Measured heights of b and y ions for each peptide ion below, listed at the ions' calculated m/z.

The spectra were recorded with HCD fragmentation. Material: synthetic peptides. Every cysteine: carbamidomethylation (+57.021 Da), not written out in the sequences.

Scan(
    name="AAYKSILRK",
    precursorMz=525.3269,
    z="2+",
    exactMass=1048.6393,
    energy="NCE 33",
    peaks=[
    (143.081,8,"b2"),
    (147.113,3,"y1"),
    (303.214,3,"y2"),
    (306.145,3,"b3"),
    (308.711,2,"y5 2+"),
    (372.758,15,"y6 2+"),
    (416.298,7,"y3"),
    (434.240,2,"b4"),
    (452.274,6,"b8 2+"),
    (454.290,27,"y7 2+"),
    (489.808,14,"y8 2+"),
    (521.272,3,"b5"),
    (529.382,12,"y4"),
    (616.414,100,"y5"),
    (744.509,36,"y6"),
    (907.572,15,"y7"),
    (978.609,2,"y8")
]
)

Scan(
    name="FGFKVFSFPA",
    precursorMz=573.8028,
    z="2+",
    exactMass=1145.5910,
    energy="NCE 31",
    peaks=[
    (187.108,100,"y2"),
    (205.097,1,"b2"),
    (334.176,4,"y3"),
    (352.166,1,"b3"),
    (480.261,2,"b4"),
    (579.329,4,"b5"),
    (726.397,5,"b6"),
    (813.429,8,"b7"),
    (960.498,23,"b8")
]
)

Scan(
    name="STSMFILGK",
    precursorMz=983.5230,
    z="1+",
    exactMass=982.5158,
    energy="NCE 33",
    peaks=[
    (147.113,10,"y1"),
    (189.087,7,"b2"),
    (204.134,46,"y2"),
    (276.119,41,"b3"),
    (317.218,100,"y3"),
    (407.159,53,"b4"),
    (430.302,46,"y4"),
    (554.228,82,"b5"),
    (577.371,26,"y5"),
    (667.312,18,"b6"),
    (708.411,8,"y6"),
    (795.443,6,"y7")
]
)

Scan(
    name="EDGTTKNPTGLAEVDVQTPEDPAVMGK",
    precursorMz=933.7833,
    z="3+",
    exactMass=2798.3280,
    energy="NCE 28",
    peaks=[
    (147.113,6,"y1"),
    (204.134,19,"y2"),
    (335.175,32,"y3"),
    (403.146,3,"b4"),
    (434.243,10,"y4"),
    (472.231,19,"y9 2+"),
    (522.755,6,"y10 2+"),
    (557.772,10,"b11 2+"),
    (593.291,16,"b12 2+"),
    (602.333,71,"y6"),
    (632.289,10,"b6"),
    (657.812,13,"b13 2+"),
    (717.360,13,"y7"),
    (746.332,19,"b7"),
    (764.860,16,"b15 2+"),
    (814.394,3,"b16 2+"),
    (846.403,6,"y8"),
    (943.455,100,"y9"),
    (944.432,39,"b9"),
    (1001.453,10,"b10"),
    (1044.503,42,"y10"),
    (1114.537,13,"b11"),
    (1172.562,16,"y11"),
    (1185.575,13,"b12"),
    (1271.630,10,"y12"),
    (1314.617,13,"b13"),
    (1386.657,13,"y13"),
    (1528.713,10,"b15")
]
)

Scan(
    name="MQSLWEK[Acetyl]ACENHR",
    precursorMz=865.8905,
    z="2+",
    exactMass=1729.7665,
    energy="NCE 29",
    peaks=[
    (175.119,18,"y1"),
    (260.106,46,"b2"),
    (312.178,12,"y2"),
    (347.138,40,"b3"),
    (426.221,20,"y3"),
    (460.222,10,"b4"),
    (478.722,3,"y7 2+"),
    (543.243,5,"y8 2+"),
    (555.263,12,"y4"),
    (636.283,23,"y9 2+"),
    (646.302,8,"b5"),
    (692.825,17,"y10 2+"),
    (715.294,42,"y5"),
    (736.341,41,"y11 2+"),
    (775.344,9,"b6"),
    (786.331,68,"y6"),
    (800.370,8,"y12 2+"),
    (945.450,4,"b7"),
    (956.437,68,"y7"),
    (1016.487,3,"b8"),
    (1085.479,99,"y8"),
    (1271.559,100,"y9"),
    (1384.643,14,"y10"),
    (1471.675,46,"y11")
]
)

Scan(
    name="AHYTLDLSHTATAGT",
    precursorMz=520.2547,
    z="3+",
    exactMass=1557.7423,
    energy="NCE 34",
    peaks=[
    (120.066,36,"y1"),
    (177.087,12,"y2"),
    (209.103,100,"b2"),
    (351.166,4,"b6 2+"),
    (372.167,27,"b3"),
    (473.214,6,"b4"),
    (519.754,7,"b9 2+"),
    (521.257,2,"y6"),
    (570.278,11,"b10 2+"),
    (586.298,3,"b5"),
    (605.796,4,"b11 2+"),
    (656.320,4,"b12 2+"),
    (701.325,9,"b6"),
    (720.349,2,"b14 2+"),
    (814.409,3,"b7"),
    (901.441,3,"b8"),
    (1086.543,2,"y11")
]
)

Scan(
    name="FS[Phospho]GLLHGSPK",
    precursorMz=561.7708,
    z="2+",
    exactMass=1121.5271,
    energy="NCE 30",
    peaks=[
    (147.113,30,"y1"),
    (244.166,69,"y2"),
    (263.143,9,"y5 2+"),
    (319.685,16,"y6 2+"),
    (331.198,23,"y3"),
    (388.219,62,"y4"),
    (404.737,18,"y8 2+"),
    (525.278,100,"y5"),
    (638.362,79,"y6"),
    (751.446,22,"y7"),
    (808.468,22,"y8"),
    (975.466,16,"y9")
]
)

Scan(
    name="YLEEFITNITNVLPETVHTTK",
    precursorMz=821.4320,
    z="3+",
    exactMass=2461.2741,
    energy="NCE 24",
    peaks=[
    (147.113,1,"y1"),
    (248.160,1,"y2"),
    (277.155,34,"b2"),
    (349.208,3,"y3"),
    (406.197,14,"b3"),
    (456.743,31,"y8 2+"),
    (486.267,5,"y4"),
    (513.285,10,"y9 2+"),
    (535.240,12,"b4"),
    (585.336,1,"y5"),
    (619.841,2,"y11 2+"),
    (670.364,7,"y12 2+"),
    (682.308,12,"b5"),
    (686.383,3,"y6"),
    (726.906,3,"y13 2+"),
    (783.928,9,"y14 2+"),
    (795.392,12,"b6"),
    (815.426,4,"y7"),
    (834.452,30,"y15 2+"),
    (890.994,22,"y16 2+"),
    (896.440,3,"b7"),
    (912.479,100,"y8"),
    (964.528,19,"y17 2+"),
    (1010.483,4,"b8"),
    (1025.563,25,"y9"),
    (1029.049,16,"y18 2+"),
    (1093.571,34,"y19 2+"),
    (1123.567,5,"b9"),
    (1124.631,4,"y10"),
    (1150.113,3,"y20 2+"),
    (1224.615,1,"b10"),
    (1238.674,6,"y11"),
    (1338.658,4,"b11"),
    (1339.722,8,"y12"),
    (1437.726,6,"b12"),
    (1550.810,2,"b13")
]
)